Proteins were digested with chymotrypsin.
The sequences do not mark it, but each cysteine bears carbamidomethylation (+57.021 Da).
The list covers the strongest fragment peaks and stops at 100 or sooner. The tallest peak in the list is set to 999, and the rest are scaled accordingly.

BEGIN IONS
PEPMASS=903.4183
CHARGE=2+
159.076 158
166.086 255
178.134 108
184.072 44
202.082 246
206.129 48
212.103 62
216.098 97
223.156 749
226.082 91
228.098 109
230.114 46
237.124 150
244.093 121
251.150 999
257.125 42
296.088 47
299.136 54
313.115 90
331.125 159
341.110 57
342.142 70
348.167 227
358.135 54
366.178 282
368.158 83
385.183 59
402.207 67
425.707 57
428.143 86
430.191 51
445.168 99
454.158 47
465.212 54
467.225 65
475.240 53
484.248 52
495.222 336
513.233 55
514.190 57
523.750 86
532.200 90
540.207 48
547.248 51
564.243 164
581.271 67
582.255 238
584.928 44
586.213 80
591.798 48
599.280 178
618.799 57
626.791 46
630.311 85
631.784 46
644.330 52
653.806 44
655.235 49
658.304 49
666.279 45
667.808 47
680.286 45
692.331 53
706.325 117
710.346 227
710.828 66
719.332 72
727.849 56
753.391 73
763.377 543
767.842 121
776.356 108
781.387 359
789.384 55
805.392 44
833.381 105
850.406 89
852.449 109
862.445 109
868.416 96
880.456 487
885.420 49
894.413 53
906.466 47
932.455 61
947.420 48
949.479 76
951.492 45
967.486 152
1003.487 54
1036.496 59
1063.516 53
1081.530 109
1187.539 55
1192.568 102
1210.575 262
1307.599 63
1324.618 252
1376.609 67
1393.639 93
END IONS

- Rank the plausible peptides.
  HLDESKAVSNENSASAF
Conf.: 99%

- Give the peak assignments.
  y1 166.09, y2 237.12, b2 251.15, b3 366.18, b4 495.22, b5 582.26, b6 710.35, b7 781.39, b8 880.46, b9 967.49, b9²⁺ 484.25, b10 1081.53, b11 1210.58, b12 1324.62, b13²⁺ 706.33, b3-H2O 348.17, b5-H2O 564.24, b6-H2O 692.33, b7-H2O 763.38, b8-H2O 862.45, b9-H2O 949.48, b9-H2O²⁺ 475.24, b10-H2O 1063.52, b11-H2O 1192.57, b12-NH3 1307.60, b12-H2O²⁺ 653.81, b13-H2O 1393.64, b15-H2O²⁺ 776.36, a2 223.16, a4 467.23, a7 753.39, parent-H2O²⁺ 894.41, SA internal 159.08, SN-H2O internal 184.07, SN internal 202.08, ASA-H2O internal 212.10, NE-CO internal 216.10, NE-H2O internal 226.08, ASA internal 230.11, NE internal 244.09, SNE-H2O internal 313.12, SNE internal 331.13, NEN internal 358.14, VSNE internal 430.19, SNEN internal 445.17

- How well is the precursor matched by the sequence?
  Compared with the calculated m/z (903.4187), the error amounts to -0.4 ppm.

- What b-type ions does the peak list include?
  b2, b3, b4, b5, b6, b7, b8, b9, b10, b11, b12 and b13.

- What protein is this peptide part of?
  glucuronosyltransferase (ugt-1, Q17403), residues 76 to 92.